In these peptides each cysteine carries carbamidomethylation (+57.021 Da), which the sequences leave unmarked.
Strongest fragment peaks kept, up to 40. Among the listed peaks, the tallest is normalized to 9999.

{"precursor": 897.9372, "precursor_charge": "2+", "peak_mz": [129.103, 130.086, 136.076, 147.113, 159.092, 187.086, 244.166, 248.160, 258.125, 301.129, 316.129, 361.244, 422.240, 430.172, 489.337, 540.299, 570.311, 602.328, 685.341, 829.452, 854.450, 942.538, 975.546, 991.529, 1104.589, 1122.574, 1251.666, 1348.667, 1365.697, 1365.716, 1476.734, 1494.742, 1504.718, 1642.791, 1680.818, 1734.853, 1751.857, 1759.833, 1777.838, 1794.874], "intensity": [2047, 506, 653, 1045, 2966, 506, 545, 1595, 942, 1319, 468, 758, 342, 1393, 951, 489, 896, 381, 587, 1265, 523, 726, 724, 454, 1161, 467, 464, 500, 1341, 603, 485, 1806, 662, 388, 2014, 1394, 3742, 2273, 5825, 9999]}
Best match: (+43.01)-AWENFEENKDKLTK
Conf.: 80%
Measured neutral mass: 1793.860 Da
Fragment ions:
- 147.113: y1
- 248.160: y2
- 361.244: y3
- 489.337: y4
- 975.546: y8
- 1104.589: y9
- 1251.666: y10
- 1365.697: y11
- 1494.742: y12
- 1680.818: y13
- 301.129: b2
- 430.172: b3
- 129.103: y1-H2O
- 130.086: y1-NH3
- 1348.667: y11-NH3
- 1476.734: y12-H2O
- 1794.874: precursor
- 159.092: imm(W)

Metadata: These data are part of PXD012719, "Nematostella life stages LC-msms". Source species: Nematostella vectensis. Digestion enzyme: trypsin. Data were collected on Q Exactive. Processing: isotope clusters collapsed and converted to charge 1; other peaks left as measured.